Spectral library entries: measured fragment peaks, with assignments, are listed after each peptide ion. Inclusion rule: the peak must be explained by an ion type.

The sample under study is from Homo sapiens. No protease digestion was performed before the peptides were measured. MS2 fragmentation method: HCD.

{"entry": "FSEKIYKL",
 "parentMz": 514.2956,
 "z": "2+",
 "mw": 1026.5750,
 "peak_mz": [120.081, 207.113, 458.262, 880.513, 260.196, 132.102, 768.402, 235.108, 605.331, 292.165, 505.791, 505.297, 423.260, 793.485, 440.763, 664.441, 240.135, 345.177, 492.246, 258.145, 217.097, 587.323, 536.350, 136.075, 533.348, 371.229, 277.155, 405.252, 243.172],
 "intensity": [100, 23, 23, 15, 13, 11, 11, 11, 10, 10, 10, 9, 8, 8, 8, 8, 7, 6, 6, 6, 5, 5, 5, 5, 4, 4, 3, 3, 3],
 "ion": ["immonium F", "a2", "SEKI internal", "y7", "y2", "y1", "b6", "b2", "b5", "YK internal", "parent-NH3++", "parent-H2O++", "y3", "y6", "y7++", "y5", "EK-H2O internal", "SEK internal", "b4", "EK internal", "b2-H2O", "b5-H2O", "y4", "immonium Y", "KIYK internal", "EKI internal", "IY internal", "y3-H2O", "y2-NH3"]}
ID confidence: 99%